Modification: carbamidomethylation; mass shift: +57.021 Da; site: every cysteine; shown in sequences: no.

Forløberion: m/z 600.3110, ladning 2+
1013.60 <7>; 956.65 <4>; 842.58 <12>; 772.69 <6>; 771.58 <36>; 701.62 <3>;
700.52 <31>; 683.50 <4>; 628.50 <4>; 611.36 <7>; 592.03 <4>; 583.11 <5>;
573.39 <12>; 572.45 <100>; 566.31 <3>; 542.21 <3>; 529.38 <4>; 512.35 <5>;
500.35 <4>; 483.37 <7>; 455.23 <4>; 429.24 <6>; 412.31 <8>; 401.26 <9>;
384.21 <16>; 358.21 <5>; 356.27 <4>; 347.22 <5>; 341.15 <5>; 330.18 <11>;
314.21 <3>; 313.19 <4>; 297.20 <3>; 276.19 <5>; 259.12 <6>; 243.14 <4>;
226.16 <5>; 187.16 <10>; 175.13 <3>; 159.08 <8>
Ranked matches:
1) VSGNAAQPQATR (near certain, 99%)
Modified residues: none
Formula: C48H82N18O18
Calculated mass: 1198.6054 Da
Share of listed intensity explained: 82%
Cleavages seen: 9 of 11
Source protein: Chaperone protein ClpB (clpB, B7L2I0)
Position in protein: 74-85
Precursor neutral mass: 1198.607 Da
Order not shown by the fragments: V1-S2, P8-Q9
Ions assigned: [(159.08, "a2"), (175.13, "y1"), (187.16, "b2"), (226.16, "b3-H2O"), (276.19, "y2"), (330.18, "a4 or y3-NH3"), (341.15, "b4-NH3"), (347.22, "y3"), (358.21, "b4"), (401.26, "a5"), (412.31, "b5-NH3"), (429.24, "b5"), (483.37, "b6-NH3"), (500.35, "b6"), (572.45, "y5"), (573.39, "y5 iso1"), (611.36, "b7-NH3"), (628.50, "b7"), (683.50, "y6-NH3"), (700.52, "y6"), (701.62, "y6 iso1"), (771.58, "y7"), (772.69, "y7 iso1"), (842.58, "y8"), (956.65, "y9"), (1013.60, "y10")]

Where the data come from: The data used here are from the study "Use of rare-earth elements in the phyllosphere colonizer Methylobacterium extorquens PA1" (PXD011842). The sample was prepared from Methylorubrum extorquens PA1. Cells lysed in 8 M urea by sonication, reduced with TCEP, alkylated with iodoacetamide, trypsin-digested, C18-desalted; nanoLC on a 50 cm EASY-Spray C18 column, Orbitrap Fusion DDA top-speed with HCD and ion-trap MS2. The sample: strain: PA1; material: bacterial cells. The proteins were cleaved with trypsin. Fragmentation by HCD; spectra measured on Orbitrap Fusion. MS2 resolution: low (0.5 m/z tolerance).